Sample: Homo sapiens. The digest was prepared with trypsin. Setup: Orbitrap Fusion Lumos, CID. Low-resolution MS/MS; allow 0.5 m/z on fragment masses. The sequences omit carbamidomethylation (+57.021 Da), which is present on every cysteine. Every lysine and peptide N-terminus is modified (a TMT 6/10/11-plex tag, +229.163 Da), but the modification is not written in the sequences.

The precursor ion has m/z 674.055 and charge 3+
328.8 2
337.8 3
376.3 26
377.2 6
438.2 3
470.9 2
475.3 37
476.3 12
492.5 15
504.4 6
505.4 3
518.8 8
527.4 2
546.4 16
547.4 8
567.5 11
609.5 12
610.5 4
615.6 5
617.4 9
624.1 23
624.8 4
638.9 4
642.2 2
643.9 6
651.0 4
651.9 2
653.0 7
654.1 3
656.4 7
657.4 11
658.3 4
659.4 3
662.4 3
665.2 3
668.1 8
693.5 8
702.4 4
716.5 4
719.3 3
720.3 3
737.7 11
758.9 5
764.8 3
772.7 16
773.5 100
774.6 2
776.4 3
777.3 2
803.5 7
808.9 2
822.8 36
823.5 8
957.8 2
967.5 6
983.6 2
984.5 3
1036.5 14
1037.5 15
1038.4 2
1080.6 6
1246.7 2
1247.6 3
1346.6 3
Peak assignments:
376.3 → y1
504.4 → y2
617.4 → y3
716.5 → y4
803.5 → y5
527.4 → y7(2+)
967.5 → b7
1080.6 → b8
609.5 → b9(2+)
653.0 → b10(2+)
702.4 → b11(2+)
758.9 → b12(2+)
822.8 → b13(2+)
475.3 → b7-H2O(2+)
668.1 → parent-H2O(3+)
377.2 → y1 13C
505.4 → y2 13C
Call: LGYSSTEIHSVLQK
Est. probability: 99%
Mods: only the fixed ones | Elemental formula: C85[13C]8H152N20[15N]2O27 | Share of listed intensity explained: 33% | Bonds covered: 7 of 13 | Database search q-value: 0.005 | Protein match: Endoribonuclease ZC3H12A (ZC3H12A, Q5D1E8) | Protein positions: 58-71 | Protein's organism: Homo sapiens | Observed mass: 2019.143 Da | Residues whose order the peaks leave open: L1-E7